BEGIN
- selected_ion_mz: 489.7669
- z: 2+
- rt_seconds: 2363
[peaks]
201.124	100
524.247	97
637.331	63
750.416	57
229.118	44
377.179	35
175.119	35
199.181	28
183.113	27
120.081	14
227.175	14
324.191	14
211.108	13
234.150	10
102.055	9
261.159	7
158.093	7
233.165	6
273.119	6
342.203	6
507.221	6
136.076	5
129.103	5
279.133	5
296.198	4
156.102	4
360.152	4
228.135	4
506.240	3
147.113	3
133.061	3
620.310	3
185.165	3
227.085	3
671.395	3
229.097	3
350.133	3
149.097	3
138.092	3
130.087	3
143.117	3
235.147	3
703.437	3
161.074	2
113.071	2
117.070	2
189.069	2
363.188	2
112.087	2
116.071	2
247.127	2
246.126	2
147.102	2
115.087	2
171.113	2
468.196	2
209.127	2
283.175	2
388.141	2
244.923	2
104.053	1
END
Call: EVLLFSDR
P(correct): 99%
Molecular formula: C44H71N11O14; Precursor error: +1.1 ppm; Matched intensity: 81%; Precursor neutral mass: 977.519 Da; Order not shown by the fragments: E1-V2, S6-D7
Annotated peaks: 102.06 [a1] | 112.09 [immonium R-NH3] | 120.08 [immonium F] | 158.09 [y1-NH3] | 175.12 [y1] | 199.18 [internal LL-CO] | 201.12 [a2] | 211.11 [b2-H2O] | 227.18 [internal LL] | 229.12 [b2] | 233.17 [internal LF-CO] | 261.16 [internal LF] | 273.12 [y2-NH3] | 324.19 [b3-H2O] | 342.20 [b3] | 350.13 [internal FSD] | 360.15 [y3-NH3] | 377.18 [y3] | 506.24 [y4-H2O] | 507.22 [y4-NH3] | 524.25 [y4] | 620.31 [y5-NH3] | 637.33 [y5] | 750.42 [y6]

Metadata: The protease used was trypsin. The spectra come from Q Exactive HF, and fragmentation was by HCD.